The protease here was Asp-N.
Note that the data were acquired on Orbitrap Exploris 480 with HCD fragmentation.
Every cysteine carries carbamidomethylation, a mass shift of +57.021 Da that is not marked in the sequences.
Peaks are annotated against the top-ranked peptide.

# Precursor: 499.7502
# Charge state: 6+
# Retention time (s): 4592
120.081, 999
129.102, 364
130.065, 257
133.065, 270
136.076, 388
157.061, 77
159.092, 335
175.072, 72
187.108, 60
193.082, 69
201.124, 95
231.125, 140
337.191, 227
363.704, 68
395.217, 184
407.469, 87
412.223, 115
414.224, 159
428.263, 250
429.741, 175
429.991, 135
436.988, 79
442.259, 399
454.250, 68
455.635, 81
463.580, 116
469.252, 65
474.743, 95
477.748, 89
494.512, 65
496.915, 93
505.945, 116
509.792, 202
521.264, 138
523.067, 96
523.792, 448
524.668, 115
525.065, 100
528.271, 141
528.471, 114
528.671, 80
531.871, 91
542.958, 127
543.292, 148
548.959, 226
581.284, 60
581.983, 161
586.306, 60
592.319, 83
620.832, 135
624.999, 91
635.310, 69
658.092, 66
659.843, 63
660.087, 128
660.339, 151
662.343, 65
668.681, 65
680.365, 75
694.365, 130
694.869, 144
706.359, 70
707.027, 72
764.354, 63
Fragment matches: 193.082: y2; 337.191: b6++; 442.259: b8++; 523.792: b9++; 592.319: b10++; 395.217: b10+++; 620.832: b11++; 414.224: b11+++; 694.365: b12++; 505.945: b13+++; 548.959: b14+++; 581.983: b15+++; 624.999: b16+++; 175.072: y2-H2O; 454.250: b4-NH3; 496.915: precursor-NH3^6; 120.081: immonium F; 136.076: immonium Y; 159.092: immonium W; 694.869: b12++ isotope
ID: SRRATTPLYHGFKEVEENWSKHFSS
Assignment confidence: 0.90
Molecular formula: C134H197N39O40 | Precursor mass error: -0.2 ppm | Share of listed intensity explained: 47% | Specificity: one end was not made by the enzyme